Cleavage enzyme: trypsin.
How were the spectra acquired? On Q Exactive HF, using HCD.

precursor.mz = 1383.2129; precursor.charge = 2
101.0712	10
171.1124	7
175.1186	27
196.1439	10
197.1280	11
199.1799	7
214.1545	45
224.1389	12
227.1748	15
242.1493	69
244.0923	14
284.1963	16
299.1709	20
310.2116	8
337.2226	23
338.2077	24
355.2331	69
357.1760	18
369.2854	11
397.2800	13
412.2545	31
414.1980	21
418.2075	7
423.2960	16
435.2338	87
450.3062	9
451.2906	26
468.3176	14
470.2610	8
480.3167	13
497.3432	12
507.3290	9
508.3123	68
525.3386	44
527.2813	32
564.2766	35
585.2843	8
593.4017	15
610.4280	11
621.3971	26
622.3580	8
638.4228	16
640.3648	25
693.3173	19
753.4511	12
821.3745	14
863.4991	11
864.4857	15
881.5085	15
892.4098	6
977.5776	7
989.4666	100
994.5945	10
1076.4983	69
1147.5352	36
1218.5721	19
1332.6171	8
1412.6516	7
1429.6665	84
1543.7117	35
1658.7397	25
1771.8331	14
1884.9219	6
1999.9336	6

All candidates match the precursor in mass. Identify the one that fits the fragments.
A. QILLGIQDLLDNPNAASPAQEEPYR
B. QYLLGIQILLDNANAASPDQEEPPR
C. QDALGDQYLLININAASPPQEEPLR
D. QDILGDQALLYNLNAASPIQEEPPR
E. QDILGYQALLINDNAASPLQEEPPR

(A)

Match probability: 99%
Peaks accounted for:
- y1, 175.1186
- y3, 435.2338
- y4, 564.2766
- y5, 693.3173
- y6, 821.3745
- y7, 892.4098
- y8, 989.4666
- y9, 1076.4983
- y10, 1147.5352
- y11, 1218.5721
- y12, 1332.6171
- y13, 1429.6665
- y14, 1543.7117
- y15, 1658.7397
- y16, 1771.8331
- y18, 1999.9336
- b2, 242.1493
- b3, 355.2331
- b4, 468.3176
- b5, 525.3386
- b6, 638.4228
- b8, 881.5085
- b9, 994.5945
- y3-17, 418.2075
- y13-17, 1412.6516
- b2-18, 224.1389
- b3-18, 337.2226
- b3-17, 338.2077
- b4-18, 450.3062
- b4-17, 451.2906
- b5-18, 507.3290
- b5-17, 508.3123
- b6-17, 621.3971
- b8-18, 863.4991
- b8-17, 864.4857
- a1, 101.0712
- a2, 214.1545
- a5, 497.3432
- a6, 610.4280
- int LG, 171.1124
- int IL-28, 199.1799
- int IL, 227.1748
- int QD, 244.0923
- int LLG, 284.1963
- int GIQ, 299.1709
- int IQD, 357.1760
- int ILLG, 397.2800
- int LGIQ, 412.2545
- int GIQD, 414.1980
- int IQDL, 470.2610